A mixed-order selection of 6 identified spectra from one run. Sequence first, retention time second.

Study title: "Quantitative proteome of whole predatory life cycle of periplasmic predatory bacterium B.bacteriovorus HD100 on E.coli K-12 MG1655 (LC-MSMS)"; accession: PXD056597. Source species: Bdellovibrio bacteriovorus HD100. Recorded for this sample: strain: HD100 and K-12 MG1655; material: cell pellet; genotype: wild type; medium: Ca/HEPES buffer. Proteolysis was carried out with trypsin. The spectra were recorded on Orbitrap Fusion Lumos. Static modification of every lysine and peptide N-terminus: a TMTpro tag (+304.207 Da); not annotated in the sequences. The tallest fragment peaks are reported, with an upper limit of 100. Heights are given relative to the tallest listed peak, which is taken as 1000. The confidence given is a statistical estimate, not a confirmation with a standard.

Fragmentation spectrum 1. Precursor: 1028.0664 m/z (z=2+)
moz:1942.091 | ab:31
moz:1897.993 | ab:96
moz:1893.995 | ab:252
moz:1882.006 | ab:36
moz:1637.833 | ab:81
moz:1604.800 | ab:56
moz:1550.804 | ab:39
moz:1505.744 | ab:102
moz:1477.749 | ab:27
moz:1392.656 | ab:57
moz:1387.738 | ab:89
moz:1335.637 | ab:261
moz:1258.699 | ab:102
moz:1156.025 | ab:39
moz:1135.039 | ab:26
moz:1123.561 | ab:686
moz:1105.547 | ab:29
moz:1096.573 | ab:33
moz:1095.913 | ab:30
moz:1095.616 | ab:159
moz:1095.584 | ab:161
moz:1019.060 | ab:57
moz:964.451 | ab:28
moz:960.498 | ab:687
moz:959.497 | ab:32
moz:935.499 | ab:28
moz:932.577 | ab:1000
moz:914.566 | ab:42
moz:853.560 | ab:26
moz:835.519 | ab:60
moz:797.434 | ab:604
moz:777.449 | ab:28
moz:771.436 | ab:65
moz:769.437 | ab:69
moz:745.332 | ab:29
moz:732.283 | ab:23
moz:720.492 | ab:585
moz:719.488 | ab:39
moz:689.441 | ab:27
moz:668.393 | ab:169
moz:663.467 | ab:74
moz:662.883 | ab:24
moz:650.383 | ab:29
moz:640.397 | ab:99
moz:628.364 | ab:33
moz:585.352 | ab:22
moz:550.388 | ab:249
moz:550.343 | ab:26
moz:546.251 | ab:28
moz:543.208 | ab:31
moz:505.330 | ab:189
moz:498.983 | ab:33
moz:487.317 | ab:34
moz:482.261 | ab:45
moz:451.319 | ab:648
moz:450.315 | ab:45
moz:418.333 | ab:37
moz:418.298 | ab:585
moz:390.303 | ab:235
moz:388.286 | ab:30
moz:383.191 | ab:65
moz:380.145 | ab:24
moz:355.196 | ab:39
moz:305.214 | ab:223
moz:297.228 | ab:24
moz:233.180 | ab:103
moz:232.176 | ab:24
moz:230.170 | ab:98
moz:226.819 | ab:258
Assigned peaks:
mz,ion
451.319,y1+ +K
550.388,y2+ +V
663.467,y3+ +L
720.492,y4+ +G
835.519,y5+ +D
932.577,y6+ +P
1258.699,y8+ +YY
1387.738,y9+ +E
1550.804,y10+ +Y
1637.833,y11+ +S
418.298,b1+ +I
505.330,b2+ +S
668.393,b3+ +Y
797.434,b4+ +E
960.498,b5+ +Y
1123.561,b6+ +Y
1335.637,b8+ +PD
1392.656,b9+ +G
1505.744,b10+ +L
1604.800,b11+ +V
914.566,y6-H2O+
487.317,b2-H2O+
650.383,b3-H2O+
1105.547,b6-H2O+
390.303,a1+
640.397,a3+
769.437,a4+
1477.749,a10+
1019.060,precursor-H2O++
380.145,internal-SYE
383.191,internal-PDGL
482.261,internal-PDGLV
543.208,internal-SYEY
305.214,tag ion
Ranked matches: {"ISYEYYPDGLVK": "99%"}
tR = 76.5 min

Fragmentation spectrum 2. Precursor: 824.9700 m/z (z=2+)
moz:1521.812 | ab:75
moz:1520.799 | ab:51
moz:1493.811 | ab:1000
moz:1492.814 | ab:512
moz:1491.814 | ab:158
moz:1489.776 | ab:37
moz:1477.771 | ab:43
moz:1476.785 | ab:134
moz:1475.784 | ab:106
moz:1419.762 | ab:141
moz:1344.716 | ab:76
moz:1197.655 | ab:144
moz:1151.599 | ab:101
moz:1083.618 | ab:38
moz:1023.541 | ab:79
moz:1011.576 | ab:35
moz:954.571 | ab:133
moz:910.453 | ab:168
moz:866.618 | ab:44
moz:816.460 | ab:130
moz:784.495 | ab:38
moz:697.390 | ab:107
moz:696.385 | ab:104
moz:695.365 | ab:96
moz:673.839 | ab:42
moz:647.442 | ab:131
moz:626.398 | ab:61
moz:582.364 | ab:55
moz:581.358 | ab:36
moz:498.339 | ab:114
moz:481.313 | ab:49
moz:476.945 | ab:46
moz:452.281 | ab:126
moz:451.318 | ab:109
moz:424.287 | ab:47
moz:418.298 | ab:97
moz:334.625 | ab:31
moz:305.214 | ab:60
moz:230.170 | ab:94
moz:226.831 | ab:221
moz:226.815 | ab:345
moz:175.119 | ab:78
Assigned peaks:
mz,ion
175.119,y1+ +R
498.339,y4+ +PLL
626.398,y5+ +Q
954.571,y8+ +SQI
1083.618,y9+ +E
1197.655,y10+ +N
452.281,b1+ +F
695.365,b3+ +NE
910.453,b5+ +SQ
1023.541,b6+ +I
1151.599,b7+ +Q
481.313,y4-NH3+
1344.716,b9-NH3+
424.287,a1+
816.460,precursor-NH3++
305.214,tag ion
Ranked matches: {"FNESQIQPLLR": "99%"}
tR = 73.1 min

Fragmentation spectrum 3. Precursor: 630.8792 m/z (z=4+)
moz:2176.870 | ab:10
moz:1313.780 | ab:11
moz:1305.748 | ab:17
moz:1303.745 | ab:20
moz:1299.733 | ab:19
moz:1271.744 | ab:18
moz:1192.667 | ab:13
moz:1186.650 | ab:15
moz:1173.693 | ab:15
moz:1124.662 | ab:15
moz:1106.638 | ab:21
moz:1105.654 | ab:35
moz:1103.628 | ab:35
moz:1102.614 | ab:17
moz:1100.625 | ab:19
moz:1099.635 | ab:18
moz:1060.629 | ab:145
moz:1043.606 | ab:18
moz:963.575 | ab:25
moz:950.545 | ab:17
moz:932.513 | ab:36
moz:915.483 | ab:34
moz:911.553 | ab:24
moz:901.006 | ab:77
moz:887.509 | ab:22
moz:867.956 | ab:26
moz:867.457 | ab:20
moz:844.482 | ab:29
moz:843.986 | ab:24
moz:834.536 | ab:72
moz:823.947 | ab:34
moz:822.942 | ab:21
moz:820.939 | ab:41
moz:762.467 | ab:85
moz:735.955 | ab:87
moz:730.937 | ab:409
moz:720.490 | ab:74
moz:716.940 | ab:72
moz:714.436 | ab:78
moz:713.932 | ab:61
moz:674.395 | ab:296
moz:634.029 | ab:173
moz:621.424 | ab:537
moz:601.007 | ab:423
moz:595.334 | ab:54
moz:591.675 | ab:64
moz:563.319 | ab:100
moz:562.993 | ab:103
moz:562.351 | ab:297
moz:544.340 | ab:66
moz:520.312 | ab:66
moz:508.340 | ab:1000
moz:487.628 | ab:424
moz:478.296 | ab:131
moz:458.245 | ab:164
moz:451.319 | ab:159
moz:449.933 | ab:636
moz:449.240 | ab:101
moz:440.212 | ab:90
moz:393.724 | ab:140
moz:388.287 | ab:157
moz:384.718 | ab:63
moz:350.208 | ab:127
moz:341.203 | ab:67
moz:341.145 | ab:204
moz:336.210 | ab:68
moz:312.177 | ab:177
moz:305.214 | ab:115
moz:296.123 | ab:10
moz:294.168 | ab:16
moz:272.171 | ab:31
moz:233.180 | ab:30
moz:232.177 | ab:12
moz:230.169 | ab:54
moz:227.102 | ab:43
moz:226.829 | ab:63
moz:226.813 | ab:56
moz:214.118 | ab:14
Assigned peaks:
mz,ion
451.319,y1+ +K
508.340,y2+ +G
621.424,y3+ +I
720.490,y4+ +V
834.536,y5+ +N
963.575,y6+ +E
1060.629,y7+ +P
911.553,y11++
562.351,b3+ +GIS
350.208,b4++ +H
393.724,b5++ +S
915.483,b6+ +E
458.245,b6++
674.395,b7++ +K
449.933,b7+++
730.937,b8++ +L
487.628,b8+++
843.986,b10++ +PE
562.993,b10+++
901.006,b11++ +N
601.007,b11+++
950.545,b12++ +V
634.029,b12+++
1043.606,y7-NH3+
544.340,b3-H2O+
341.203,b4-H2O++
384.718,b5-H2O++
449.240,b6-H2O++
214.118,internal-NV
227.102,internal-PE
341.145,internal-PEN
440.212,internal-PENV
762.467,internal-SEKL
305.214,tag ion
844.482,b10++ M+1
Ranked matches: {"GISHSEKLPENVIGK": "99%"}
tR = 58.7 min

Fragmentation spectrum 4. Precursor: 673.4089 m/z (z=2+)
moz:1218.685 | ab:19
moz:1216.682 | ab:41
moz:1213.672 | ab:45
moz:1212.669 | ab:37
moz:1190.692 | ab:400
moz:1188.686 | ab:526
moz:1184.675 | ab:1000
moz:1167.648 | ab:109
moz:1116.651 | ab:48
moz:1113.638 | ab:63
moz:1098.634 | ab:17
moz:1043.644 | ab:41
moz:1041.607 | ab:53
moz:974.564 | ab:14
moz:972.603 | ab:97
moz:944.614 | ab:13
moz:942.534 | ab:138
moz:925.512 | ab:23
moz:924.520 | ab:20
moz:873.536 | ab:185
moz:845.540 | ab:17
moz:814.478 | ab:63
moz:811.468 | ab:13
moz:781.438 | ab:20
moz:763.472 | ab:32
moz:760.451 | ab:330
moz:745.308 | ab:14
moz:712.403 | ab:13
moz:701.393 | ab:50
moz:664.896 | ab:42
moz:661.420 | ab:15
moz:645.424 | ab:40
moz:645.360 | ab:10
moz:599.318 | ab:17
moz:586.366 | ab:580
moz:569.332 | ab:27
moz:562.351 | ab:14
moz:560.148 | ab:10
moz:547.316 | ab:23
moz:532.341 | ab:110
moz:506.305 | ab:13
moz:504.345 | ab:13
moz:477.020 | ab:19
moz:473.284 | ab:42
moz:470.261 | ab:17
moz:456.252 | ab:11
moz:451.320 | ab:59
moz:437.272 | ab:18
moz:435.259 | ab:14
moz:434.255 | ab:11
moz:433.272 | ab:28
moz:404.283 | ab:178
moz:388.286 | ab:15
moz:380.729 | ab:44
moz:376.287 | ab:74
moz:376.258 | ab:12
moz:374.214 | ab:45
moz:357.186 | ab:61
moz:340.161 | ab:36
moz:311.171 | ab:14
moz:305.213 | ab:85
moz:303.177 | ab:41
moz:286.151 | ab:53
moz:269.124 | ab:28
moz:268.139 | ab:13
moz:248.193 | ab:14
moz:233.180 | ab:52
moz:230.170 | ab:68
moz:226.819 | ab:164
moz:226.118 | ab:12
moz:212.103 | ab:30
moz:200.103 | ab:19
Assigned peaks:
mz,ion
303.177,y2+ +QR
374.214,y3+ +A
473.284,y4+ +V
586.366,y5+ +L
701.393,y6+ +D
814.478,y7+ +L
942.534,y8+ +Q
404.283,b1+ +V
532.341,b2+ +Q
645.424,b3+ +L
760.451,b4+ +D
873.536,b5+ +L
972.603,b6+ +V
1043.644,b7+ +A
286.151,y2-NH3+
357.186,y3-NH3+
456.252,y4-NH3+
924.520,y8-H2O+
925.512,y8-NH3+
376.287,a1+
504.345,a2+
845.540,a5+
944.614,a6+
664.896,precursor-NH3++
200.103,internal-AQ
470.261,internal-QLDL
305.213,tag ion
Ranked matches: {"VQLDLVAQR": "99%"}
tR = 65.4 min

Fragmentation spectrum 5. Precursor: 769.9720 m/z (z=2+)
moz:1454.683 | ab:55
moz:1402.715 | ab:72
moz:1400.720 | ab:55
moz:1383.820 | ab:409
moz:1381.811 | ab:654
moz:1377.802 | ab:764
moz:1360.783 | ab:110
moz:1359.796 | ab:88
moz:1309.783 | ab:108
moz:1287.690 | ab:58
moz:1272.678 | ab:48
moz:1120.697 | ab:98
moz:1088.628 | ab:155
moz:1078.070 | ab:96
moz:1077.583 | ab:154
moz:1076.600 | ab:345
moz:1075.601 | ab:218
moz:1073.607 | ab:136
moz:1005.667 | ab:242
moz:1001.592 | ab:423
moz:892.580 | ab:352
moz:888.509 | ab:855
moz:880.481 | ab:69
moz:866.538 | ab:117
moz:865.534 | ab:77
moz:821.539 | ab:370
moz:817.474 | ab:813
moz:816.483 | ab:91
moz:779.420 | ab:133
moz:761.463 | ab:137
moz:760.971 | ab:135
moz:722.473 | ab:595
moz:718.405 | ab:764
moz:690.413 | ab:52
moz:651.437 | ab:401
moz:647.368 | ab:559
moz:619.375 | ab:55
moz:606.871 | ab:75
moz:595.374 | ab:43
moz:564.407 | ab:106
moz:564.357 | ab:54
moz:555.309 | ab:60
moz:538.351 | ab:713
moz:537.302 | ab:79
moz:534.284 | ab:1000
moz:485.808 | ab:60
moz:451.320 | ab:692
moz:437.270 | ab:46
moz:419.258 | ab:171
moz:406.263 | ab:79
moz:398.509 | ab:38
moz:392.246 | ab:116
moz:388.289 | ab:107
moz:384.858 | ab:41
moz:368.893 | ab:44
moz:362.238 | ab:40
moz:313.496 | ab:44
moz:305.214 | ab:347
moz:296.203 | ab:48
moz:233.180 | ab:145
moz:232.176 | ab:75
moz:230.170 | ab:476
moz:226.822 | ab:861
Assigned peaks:
mz,ion
451.320,y1+ +K
538.351,y2+ +S
651.437,y3+ +I
722.473,y4+ +A
821.539,y5+ +V
892.580,y6+ +A
1005.667,y7+ +I
1120.697,y8+ +D
419.258,b1+ +N
534.284,b2+ +D
647.368,b3+ +I
718.405,b4+ +A
817.474,b5+ +V
888.509,b6+ +A
1001.592,b7+ +I
1088.628,b8+ +S
619.375,a3+
690.413,a4+
760.971,precursor-H2O++
761.463,precursor-NH3++
305.214,tag ion
Ranked matches: {"NDIAVAISK": "99%"}
tR = 63.4 min

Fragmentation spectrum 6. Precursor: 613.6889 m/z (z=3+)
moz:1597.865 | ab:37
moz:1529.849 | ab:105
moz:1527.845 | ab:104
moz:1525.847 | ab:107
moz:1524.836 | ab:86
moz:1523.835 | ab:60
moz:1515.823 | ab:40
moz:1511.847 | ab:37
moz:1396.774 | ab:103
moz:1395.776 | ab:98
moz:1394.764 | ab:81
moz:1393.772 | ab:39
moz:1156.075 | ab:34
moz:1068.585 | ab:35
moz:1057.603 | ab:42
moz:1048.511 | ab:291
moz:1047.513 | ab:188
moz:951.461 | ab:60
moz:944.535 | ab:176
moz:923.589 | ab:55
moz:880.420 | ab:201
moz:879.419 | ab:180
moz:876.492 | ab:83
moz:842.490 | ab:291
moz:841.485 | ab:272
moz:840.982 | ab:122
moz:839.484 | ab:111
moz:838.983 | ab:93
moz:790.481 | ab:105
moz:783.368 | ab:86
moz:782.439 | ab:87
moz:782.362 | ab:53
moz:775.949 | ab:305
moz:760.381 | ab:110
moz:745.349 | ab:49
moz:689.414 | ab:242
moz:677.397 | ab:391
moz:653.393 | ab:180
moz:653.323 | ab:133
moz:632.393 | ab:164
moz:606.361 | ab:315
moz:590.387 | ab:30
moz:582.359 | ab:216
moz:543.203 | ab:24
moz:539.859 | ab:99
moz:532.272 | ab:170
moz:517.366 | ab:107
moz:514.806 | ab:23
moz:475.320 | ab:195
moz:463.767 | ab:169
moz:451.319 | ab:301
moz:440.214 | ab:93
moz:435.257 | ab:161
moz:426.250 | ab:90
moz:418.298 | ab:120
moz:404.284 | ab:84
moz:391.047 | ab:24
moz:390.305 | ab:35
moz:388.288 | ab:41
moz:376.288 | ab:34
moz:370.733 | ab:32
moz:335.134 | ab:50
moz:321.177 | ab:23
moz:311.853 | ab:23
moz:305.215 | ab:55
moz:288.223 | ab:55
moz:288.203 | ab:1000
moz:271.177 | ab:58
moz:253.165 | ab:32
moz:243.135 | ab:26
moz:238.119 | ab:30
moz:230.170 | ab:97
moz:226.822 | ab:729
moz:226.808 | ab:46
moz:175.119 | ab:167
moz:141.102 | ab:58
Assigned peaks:
mz,ion
451.319,y1+ +K
582.359,y2+ +M
653.393,y3+ +A
782.439,y4+ +E
404.284,b1+ +V
517.366,b2+ +L
632.393,b3+ +D
689.414,b4+ +G
944.535,b7+ +PTG
376.288,a1+
305.215,tag ion
Ranked matches: {"VLDGPTGLEAMK": "99%"}
Likely interfering peptide: GLMAIPAPESEYVR (3+), giving y1+ 175.119, b2+ 475.320, b3+ 606.361, y5+ 653.323, b4+ 677.397, y6+ 782.362, b5+ 790.481, y7+ 879.419, y9+ 1047.513
tR = 75.6 min